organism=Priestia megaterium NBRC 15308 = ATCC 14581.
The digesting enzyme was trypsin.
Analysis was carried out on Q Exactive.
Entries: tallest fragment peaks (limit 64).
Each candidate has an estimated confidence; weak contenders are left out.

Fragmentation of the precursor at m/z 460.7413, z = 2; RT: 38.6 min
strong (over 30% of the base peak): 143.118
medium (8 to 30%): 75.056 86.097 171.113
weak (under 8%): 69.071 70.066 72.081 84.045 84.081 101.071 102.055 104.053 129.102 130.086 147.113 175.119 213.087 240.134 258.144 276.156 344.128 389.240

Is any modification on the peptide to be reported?
The answer is no.

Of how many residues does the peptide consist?
Its length is 8 residues.

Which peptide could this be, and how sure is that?
1. GIETMIEK (confidence 0.98)

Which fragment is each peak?
- 147.11: y1
- 276.16: y2
- 389.24: y3
- 171.11: b2
- 129.10: y1-H2O
- 130.09: y1-NH3
- 258.14: y2-H2O
- 143.12: a2
- 84.05: E-H2O immonium
- 84.08: K-NH3 immonium
- 86.10: L/I immonium
- 102.06: E immonium
- 104.05: M immonium

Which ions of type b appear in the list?
b2.

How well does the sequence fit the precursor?
Calculated m/z: 460.7415; error: -0.5 ppm.

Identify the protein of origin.
Cof-like hydrolase family protein (BG04_3636, A0A0B6AQ75), residues 189 to 196.